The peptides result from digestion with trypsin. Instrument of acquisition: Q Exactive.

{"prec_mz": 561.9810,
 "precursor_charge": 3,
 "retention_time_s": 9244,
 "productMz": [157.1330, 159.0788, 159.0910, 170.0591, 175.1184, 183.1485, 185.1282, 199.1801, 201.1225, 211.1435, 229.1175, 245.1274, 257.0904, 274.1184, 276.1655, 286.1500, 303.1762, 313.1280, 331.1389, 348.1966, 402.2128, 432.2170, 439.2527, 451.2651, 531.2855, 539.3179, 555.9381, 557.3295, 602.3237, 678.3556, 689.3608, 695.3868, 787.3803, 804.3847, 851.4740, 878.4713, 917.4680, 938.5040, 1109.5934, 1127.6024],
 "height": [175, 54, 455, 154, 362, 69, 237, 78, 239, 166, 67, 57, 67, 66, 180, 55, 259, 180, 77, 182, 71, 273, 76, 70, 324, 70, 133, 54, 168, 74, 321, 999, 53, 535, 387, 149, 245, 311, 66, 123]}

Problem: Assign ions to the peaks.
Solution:
a2 157.1330
y1 175.1184
internal PL-CO 183.1485
b2 185.1282
internal SL 201.1225
internal PL 211.1435
internal LD 229.1175
y2-NH3 286.1500
y2 303.1762
y3 432.2170
internal PLLD 439.2527
y4 531.2855
b6-H2O 539.3179
b6 557.3295
y5 602.3237
y6 689.3608
y7 804.3847
y8 917.4680
y10-H2O 1109.5934
y10 1127.6024

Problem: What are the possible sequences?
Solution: LAASLTPLLDSAVEQR - near certain
Another precursor seems to contribute: WSGVPFYLR, charge 2, m/z 562.80; its peaks: b2 274.1184, b3 331.1389, y3 451.2651, y5 695.3868, y7 851.4740, y8 938.5040